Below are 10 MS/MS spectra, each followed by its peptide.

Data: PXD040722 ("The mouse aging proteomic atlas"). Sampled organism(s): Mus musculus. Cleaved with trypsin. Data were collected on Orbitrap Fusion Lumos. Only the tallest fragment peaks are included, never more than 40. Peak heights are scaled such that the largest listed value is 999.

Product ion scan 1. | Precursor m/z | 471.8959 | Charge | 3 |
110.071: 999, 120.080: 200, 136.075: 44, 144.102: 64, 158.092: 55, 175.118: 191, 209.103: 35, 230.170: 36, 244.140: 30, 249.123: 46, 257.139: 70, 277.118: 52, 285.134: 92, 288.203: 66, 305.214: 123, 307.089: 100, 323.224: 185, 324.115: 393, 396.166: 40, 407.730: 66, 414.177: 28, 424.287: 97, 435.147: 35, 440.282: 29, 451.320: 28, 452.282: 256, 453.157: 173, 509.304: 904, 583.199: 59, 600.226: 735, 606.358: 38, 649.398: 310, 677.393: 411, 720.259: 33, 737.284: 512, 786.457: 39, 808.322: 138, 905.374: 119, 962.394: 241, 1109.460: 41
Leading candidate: [+304.2071]-FGPAHFEC[+45.9877]R
Probability correct: 90%
Peak labels:
y_1 175.118
y_2 324.115
y_3 453.157
y_4 600.226
y_5 737.284
y_6 808.322
y_7 905.374
y_8 962.394
b_1 452.282
b_2 509.304
b_3 606.358
b_4 677.393
b_5²⁺ 407.730
y_1-NH3 158.092
y_2-NH3 307.089
y_3-H2O 435.147
y_4-NH3 583.199
y_5-NH3 720.259
a_1 424.287
a_4 649.398
int AH 209.103
int FE-CO 249.123
int HF-CO 257.139
int FE 277.118
int HF 285.134
int HFE-H2O 396.166
int HFE 414.177
imm(H) 110.071
imm(F) 120.080
cleaved tag 305.214

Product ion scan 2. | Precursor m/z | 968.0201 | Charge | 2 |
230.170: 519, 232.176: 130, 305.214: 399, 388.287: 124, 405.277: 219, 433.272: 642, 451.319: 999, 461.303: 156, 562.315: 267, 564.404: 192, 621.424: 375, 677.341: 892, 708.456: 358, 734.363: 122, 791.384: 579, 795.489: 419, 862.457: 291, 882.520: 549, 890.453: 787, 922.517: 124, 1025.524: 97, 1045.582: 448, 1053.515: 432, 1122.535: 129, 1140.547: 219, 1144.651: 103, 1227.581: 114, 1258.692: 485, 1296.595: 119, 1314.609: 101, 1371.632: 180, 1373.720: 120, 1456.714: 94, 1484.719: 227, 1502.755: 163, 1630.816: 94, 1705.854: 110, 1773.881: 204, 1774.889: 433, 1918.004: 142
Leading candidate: (tmtpro)-QEDGGVYSSSGLK(tmtpro)
Probability correct: 99%
Backbone bonds with an ion: 12 of 12
Peak labels:
y_1 451.319
y_2 564.404
y_3 621.424
y_4 708.456
y_5 795.489
y_6 882.520
y_7 1045.582
y_8 1144.651
y_10 1258.692
y_11 1373.720
y_12 1502.755
b_1 433.272
b_2 562.315
b_3 677.341
b_4 734.363
b_5 791.384
b_6 890.453
b_7 1053.515
b_8 1140.547
b_9 1227.581
b_10 1314.609
b_11 1371.632
b_12 1484.719
b_8-H2O 1122.535
b_10-H2O 1296.595
a_1 405.277
a_6 862.457
a_7 1025.524
a_12 1456.714
cleaved tag 305.214

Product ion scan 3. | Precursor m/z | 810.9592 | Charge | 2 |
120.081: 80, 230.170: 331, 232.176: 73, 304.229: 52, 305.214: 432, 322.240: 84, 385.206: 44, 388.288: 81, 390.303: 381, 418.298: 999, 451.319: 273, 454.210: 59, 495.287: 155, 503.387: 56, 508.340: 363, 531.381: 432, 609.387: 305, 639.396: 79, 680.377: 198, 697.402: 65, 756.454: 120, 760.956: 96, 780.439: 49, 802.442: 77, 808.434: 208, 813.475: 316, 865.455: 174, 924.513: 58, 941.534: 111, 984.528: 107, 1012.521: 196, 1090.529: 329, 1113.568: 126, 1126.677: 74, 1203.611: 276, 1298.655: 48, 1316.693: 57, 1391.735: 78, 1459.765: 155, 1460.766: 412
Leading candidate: [+304.2071]-IIC[+45.9877]QGFTGK[+304.2071]
Probability correct: 90%
Peak labels:
y_1 451.319
y_2 508.340
y_3 609.387
y_4 756.454
y_5 813.475
y_6 941.534
y_7 1090.529
y_8 1203.611
b_1 418.298
b_2 531.381
b_3 680.377
b_4 808.434
b_5 865.455
b_6 1012.521
b_7 1113.568
y_6-NH3 924.513
a_1 390.303
a_2 503.387
a_4 780.439
a_6 984.528
prec-NH3²⁺ 802.442
imm(F) 120.081
cleaved tag 305.214

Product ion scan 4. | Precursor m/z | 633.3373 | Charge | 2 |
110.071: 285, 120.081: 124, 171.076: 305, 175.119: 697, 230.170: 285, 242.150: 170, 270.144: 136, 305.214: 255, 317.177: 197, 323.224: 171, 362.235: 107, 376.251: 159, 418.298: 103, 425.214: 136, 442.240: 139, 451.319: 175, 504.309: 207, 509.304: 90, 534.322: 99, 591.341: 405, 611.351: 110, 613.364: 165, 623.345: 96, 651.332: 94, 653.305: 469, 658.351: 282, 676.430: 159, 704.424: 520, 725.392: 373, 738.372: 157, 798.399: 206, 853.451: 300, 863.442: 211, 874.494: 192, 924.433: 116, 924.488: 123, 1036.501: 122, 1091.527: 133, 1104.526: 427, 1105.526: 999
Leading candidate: [+304.2071]-AQC[+45.9877]PIVER
Probability correct: 90%
Peak labels:
y_1 175.119
y_5 613.364
b_1 376.251
b_2 504.309
b_3 653.305
b_5 863.442
cleaved tag 305.214

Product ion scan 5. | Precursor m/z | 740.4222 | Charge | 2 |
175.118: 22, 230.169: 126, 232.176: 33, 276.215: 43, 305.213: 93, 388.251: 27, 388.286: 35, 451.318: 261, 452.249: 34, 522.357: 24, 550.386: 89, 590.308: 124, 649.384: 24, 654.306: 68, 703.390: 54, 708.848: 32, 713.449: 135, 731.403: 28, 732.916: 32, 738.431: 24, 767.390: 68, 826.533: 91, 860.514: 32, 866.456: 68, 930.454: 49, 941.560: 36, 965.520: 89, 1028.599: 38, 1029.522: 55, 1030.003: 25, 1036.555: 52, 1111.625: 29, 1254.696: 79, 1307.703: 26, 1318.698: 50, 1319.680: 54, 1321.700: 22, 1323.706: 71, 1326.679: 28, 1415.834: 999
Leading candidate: (tmtpro)-M(ox)SDIYVK(tmtpro)
Probability correct: 99%
Backbone bonds with an ion: 6 of 6
Peak labels:
y_1 451.318
y_2 550.386
y_3 713.449
y_4 826.533
y_5 941.560
y_6 1028.599
b_1 452.249
b_3 654.306
b_4 767.390
b_5 930.454
b_6 1029.522
b_3-CH4SO 590.308
b_4-CH4SO 703.390
b_5-CH4SO 866.456
b_6-CH4SO 965.520
cleaved tag 305.213

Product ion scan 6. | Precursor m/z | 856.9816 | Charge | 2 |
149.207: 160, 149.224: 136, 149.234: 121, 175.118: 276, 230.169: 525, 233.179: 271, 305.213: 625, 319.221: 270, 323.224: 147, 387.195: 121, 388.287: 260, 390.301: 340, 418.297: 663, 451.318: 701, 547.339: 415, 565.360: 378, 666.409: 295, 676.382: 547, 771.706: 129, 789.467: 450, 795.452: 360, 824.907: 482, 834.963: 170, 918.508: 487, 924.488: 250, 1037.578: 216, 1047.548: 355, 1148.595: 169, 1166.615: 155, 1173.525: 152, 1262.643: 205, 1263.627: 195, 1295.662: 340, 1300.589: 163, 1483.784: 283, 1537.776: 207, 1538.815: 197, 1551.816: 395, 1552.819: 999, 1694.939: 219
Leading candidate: (tmtpro)-IEELEETNK(tmtpro)
Probability correct: 99%
Backbone bonds with an ion: 8 of 8
Peak labels:
y_1 451.318
y_2 565.360
y_3 666.409
y_4 795.452
y_5 924.488
y_6 1037.578
y_7 1166.615
y_8 1295.662
b_1 418.297
b_2 547.339
b_3 676.382
b_4 789.467
b_5 918.508
b_6 1047.548
b_7 1148.595
b_8 1262.643
a_1 390.301
cleaved tag 305.213

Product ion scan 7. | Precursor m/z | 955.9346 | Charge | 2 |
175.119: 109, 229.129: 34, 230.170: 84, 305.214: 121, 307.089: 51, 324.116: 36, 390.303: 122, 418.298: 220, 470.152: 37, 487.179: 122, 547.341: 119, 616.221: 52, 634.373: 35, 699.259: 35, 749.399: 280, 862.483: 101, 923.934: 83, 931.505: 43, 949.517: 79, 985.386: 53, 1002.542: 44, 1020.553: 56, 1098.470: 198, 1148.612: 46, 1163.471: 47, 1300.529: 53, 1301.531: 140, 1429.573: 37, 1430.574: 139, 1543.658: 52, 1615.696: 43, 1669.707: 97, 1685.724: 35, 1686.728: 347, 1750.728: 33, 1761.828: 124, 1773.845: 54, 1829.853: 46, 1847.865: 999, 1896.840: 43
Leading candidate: [+304.2071]-LESDISAQM[+15.9949]EYC[+45.9877]R
Probability correct: 90%
Peak labels:
y_1 175.119
y_2 324.116
y_3 487.179
y_4 616.221
b_1 418.298
b_2 547.341
b_3 634.373
b_4 749.399
b_5 862.483
b_6 949.517
b_7 1020.553
b_8 1148.612
y_2-NH3 307.089
y_3-NH3 470.152
y_5-CH4SO 699.259
y_8-CH4SO 985.386
y_9-CH4SO 1098.470
y_11-CH4SO 1300.529
y_12-CH4SO 1429.573
b_6-H2O 931.505
b_7-H2O 1002.542
a_1 390.303
prec-CH4SO²⁺ 923.934
cleaved tag 305.214

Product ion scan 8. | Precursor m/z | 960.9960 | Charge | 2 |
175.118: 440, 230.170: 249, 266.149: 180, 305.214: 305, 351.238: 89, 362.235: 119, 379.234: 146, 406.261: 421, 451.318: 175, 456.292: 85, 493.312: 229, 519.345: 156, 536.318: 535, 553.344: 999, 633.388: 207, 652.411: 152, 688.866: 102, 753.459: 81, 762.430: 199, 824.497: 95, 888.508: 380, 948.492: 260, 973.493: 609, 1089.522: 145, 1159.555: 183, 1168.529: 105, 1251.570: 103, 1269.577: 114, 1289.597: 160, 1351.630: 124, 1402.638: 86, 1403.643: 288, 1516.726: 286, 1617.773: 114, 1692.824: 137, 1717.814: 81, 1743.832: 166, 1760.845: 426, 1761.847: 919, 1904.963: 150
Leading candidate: [+304.2071]-TLNEADC[+45.9877]ATVPPAIR
Probability correct: 90%
Peak labels:
y_1 175.118
y_4 456.292
y_5 553.344
y_6 652.411
y_7 753.459
y_8 824.497
y_9 973.493
y_11 1159.555
y_13 1402.638
b_1 406.261
b_2 519.345
b_3 633.388
b_4 762.430
b_6 948.492
b_8 1168.529
b_9 1269.577
y_5-NH3 536.318
b_9-H2O 1251.570
int PPA 266.149
int PPAI 379.234
cleaved tag 305.214

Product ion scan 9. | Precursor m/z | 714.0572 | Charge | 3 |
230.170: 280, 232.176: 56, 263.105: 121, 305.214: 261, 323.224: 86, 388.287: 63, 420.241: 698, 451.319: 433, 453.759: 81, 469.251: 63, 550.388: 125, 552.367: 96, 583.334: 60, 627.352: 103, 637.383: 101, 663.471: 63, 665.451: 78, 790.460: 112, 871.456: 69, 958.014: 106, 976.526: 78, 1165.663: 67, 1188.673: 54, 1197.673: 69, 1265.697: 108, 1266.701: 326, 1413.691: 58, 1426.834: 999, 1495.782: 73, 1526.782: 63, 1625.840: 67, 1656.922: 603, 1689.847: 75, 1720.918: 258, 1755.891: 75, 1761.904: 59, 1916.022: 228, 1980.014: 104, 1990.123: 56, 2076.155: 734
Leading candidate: (tmtpro)-DPSQRPSM(ox)EEIVK(tmtpro)
Probability correct: 90%
Backbone bonds with an ion: 4 of 12
Peak labels:
y_1 451.319
y_2 550.388
y_3 663.471
y_12 1720.918
b_1 420.241
b_12 1689.847
y_8-CH4SO 1188.673
y_12-CH4SO 1656.922
b_5-NH3 871.456
b_10-CH4SO 1413.691
b_11-CH4SO 1526.782
b_12-CH4SO 1625.840
int PSQR 469.251
cleaved tag 305.214

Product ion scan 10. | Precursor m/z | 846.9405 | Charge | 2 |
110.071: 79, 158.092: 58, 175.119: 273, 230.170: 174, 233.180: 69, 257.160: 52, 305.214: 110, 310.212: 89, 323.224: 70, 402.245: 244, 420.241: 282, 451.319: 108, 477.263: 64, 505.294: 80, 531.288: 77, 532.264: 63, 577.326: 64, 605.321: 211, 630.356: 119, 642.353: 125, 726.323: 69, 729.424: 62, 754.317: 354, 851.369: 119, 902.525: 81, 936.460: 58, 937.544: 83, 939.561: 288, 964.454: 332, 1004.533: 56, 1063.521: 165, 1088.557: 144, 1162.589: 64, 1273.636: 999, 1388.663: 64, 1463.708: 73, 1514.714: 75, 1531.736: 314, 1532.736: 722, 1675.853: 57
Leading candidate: [+304.2071]-DGQC[+45.9877]PLVVEQVR
Probability correct: 90%
Peak labels:
y_1 175.119
y_3 402.245
y_4 531.288
y_5 630.356
y_6 729.424
y_8 939.561
y_9 1088.557
y_11 1273.636
b_1 420.241
b_2 477.263
b_3 605.321
b_4 754.317
b_5 851.369
b_6 964.454
b_7 1063.521
b_8 1162.589
y_1-NH3 158.092
y_2-NH3 257.160
a_3 577.326
a_4 726.323
a_6 936.460
int PLV 310.212
cleaved tag 305.214